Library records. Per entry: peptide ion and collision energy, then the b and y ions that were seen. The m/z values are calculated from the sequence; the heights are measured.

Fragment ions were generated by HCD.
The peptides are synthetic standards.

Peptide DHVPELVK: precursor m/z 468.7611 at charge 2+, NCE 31
147.113|25% = y_1;246.181|9% = y_2;
253.093|100% = b_2;352.162|54% = b_3;
359.265|9% = y_3;411.248|15% = y_7²⁺;
488.308|2% = y_4;578.257|10% = b_5;
585.361|58% = y_5;684.429|29% = y_6;
691.341|14% = b_6;790.409|4% = b_7

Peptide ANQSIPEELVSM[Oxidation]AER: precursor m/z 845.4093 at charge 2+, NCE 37
175.119|31% = y_1;186.087|28% = b_2;
314.146|22% = b_3;375.199|6% = y_3;
401.178|28% = b_4;514.262|3% = b_5;
588.782|3% = y_10²⁺;609.266|16% = y_5;
708.334|9% = y_6;821.419|9% = y_7;
950.461|9% = y_8;1079.504|3% = y_9;
1176.557|100% = y_10

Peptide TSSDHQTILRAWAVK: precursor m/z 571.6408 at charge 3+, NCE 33
147.113|91% = y_1;189.087|40% = b_2;
246.181|21% = y_2;317.218|10% = y_3;
391.146|5% = b_4;422.264|2% = y_7²⁺;
478.806|4% = y_8²⁺;528.205|11% = b_5;
529.329|12% = y_9²⁺;570.294|15% = b_10²⁺;
574.335|5% = y_5;593.359|24% = y_10²⁺;
605.812|28% = b_11²⁺;656.263|9% = b_6;
661.888|54% = y_11²⁺;698.852|40% = b_12²⁺;
719.402|23% = y_12²⁺;730.436|4% = y_6;
734.371|100% = b_13²⁺;757.311|2% = b_7;
762.918|68% = y_13²⁺;783.905|20% = b_14²⁺;
806.434|28% = y_14²⁺;843.520|9% = y_7;
870.395|3% = b_8;956.604|5% = y_8;
983.479|2% = b_9;1057.652|15% = y_9;
1185.710|8% = y_10;1210.617|3% = b_11;
1467.734|3% = b_13

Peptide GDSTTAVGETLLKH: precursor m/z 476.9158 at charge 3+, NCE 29
156.077|100% = y_1;173.056|73% = b_2;
255.674|5% = y_4²⁺;260.088|13% = b_3;
284.172|26% = y_2;306.197|27% = y_5²⁺;
370.719|4% = y_6²⁺;397.256|29% = y_3;
399.229|49% = y_7²⁺;448.764|67% = y_8²⁺;
462.183|1% = b_5;484.282|55% = y_9²⁺;
510.340|18% = y_4;534.806|97% = y_10²⁺;
585.330|27% = y_11²⁺;611.388|23% = y_5;
628.846|43% = y_12²⁺;740.430|9% = y_6;
797.452|73% = y_7;896.520|27% = y_8;
967.557|11% = y_9;1068.605|5% = y_10

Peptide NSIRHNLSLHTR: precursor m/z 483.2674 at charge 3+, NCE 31
175.119|16% = y_1;202.082|9% = b_2;
207.116|15% = y_3²⁺;263.658|6% = y_4²⁺;
276.167|14% = y_2;304.667|12% = b_5²⁺;
307.174|7% = y_5²⁺;315.166|3% = b_3;
361.688|64% = b_6²⁺;363.716|4% = y_6²⁺;
413.226|45% = y_3;418.230|24% = b_7²⁺;
420.738|5% = y_7²⁺;461.746|18% = b_8²⁺;
489.267|5% = y_8²⁺;526.310|37% = y_4;
567.318|21% = y_9²⁺;586.818|3% = b_10²⁺;
608.326|27% = b_5;613.342|100% = y_5;
623.860|41% = y_10²⁺;667.376|49% = y_11²⁺;
722.369|16% = b_6;726.426|17% = y_6;
835.453|2% = b_7;840.469|8% = y_7;
922.485|2% = b_8;977.528|3% = y_8;
1035.569|3% = b_9

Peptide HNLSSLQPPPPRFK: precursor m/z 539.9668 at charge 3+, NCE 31
252.109|12% = b_2;322.698|10% = y_5²⁺;
326.674|3% = b_6²⁺;365.193|8% = b_3;
371.224|29% = y_6²⁺;419.750|54% = y_7²⁺;
452.225|6% = b_4;539.257|39% = b_5;
547.335|7% = y_4;627.354|3% = y_11²⁺;
644.388|41% = y_5;652.341|29% = b_6;
741.441|58% = y_6;780.400|32% = b_7;
838.493|100% = y_7

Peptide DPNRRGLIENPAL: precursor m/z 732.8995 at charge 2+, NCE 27
300.192|2% = y_3;526.286|3% = b_9²⁺;
626.860|1% = y_11²⁺;667.352|1% = b_12²⁺;
675.386|100% = y_12²⁺

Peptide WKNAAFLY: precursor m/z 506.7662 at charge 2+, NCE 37
182.081|100% = y_1;286.153|3% = b_5²⁺;
295.165|25% = y_2;315.182|8% = b_2;
429.224|4% = b_3;500.262|6% = b_4;
571.299|14% = b_5;718.367|25% = b_6;
826.446|2% = y_7;831.451|2% = b_7

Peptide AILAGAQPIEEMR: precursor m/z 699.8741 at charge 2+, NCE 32
175.119|7% = y_1;185.128|55% = b_2;
298.213|39% = b_3;306.159|11% = y_2;
369.250|6% = b_4;387.694|3% = y_6²⁺;
426.271|5% = b_5;435.202|6% = y_3;
497.308|6% = b_6;551.271|2% = y_10²⁺;
564.245|7% = y_4;607.814|2% = y_11²⁺;
625.367|2% = b_7;677.329|3% = y_5;
774.381|100% = y_6;902.440|22% = y_7;
973.477|16% = y_8;1030.499|69% = y_9;
1101.536|48% = y_10;1214.620|17% = y_11